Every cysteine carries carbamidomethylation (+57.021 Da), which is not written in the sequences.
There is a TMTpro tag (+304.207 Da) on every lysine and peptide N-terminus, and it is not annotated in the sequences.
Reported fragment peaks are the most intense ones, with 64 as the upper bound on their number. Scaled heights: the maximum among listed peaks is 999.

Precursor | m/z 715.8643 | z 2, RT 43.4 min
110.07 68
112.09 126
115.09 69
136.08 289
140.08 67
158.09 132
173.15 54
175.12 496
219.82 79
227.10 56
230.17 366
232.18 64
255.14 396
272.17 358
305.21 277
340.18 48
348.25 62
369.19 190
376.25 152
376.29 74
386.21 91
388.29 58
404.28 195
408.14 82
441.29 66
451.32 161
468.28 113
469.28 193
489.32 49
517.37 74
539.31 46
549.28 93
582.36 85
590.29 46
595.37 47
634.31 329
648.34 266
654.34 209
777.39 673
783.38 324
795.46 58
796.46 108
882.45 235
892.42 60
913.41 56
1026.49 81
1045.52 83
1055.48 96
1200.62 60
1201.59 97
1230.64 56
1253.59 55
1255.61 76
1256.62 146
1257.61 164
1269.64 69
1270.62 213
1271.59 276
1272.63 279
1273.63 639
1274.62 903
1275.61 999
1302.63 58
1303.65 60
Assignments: 175.12 = y1 +R, 272.17 = y2 +P, 386.21 = y3 +N, 549.28 = y4 +Y, 648.34 = y5 +V, 777.39 = y6 +E, 892.42 = y7 +D, 1055.48 = y8 +Y, 376.25 = b1 +A, 539.31 = b2 +Y, 654.34 = b3 +D, 783.38 = b4 +E, 882.45 = b5 +V, 1045.52 = b6 +Y, 158.09 = y1-NH3, 255.14 = y2-NH3, 369.19 = y3-NH3, 348.25 = a1, 408.14 = int. YDE, 112.09 = R-NH3 immonium, 136.08 = Y immonium, 305.21 = tag ion
Top hit: AYDEVYNPR, 99%
Modifications: only the fixed ones
Elemental formula: C58[13C]7H96N14[15N]2O20
Error: -1.5 ppm
Matched intensity: 41%
Bond coverage: 8 of 8
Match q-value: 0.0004
Stretches of unproven order: none

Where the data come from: Biological source: Arabidopsis thaliana. Sample details: material: seedlings; medium: MS solid medium. The enzyme used for digestion was trypsin. Mass spectrometer Q Exactive HF, fragmentation HCD.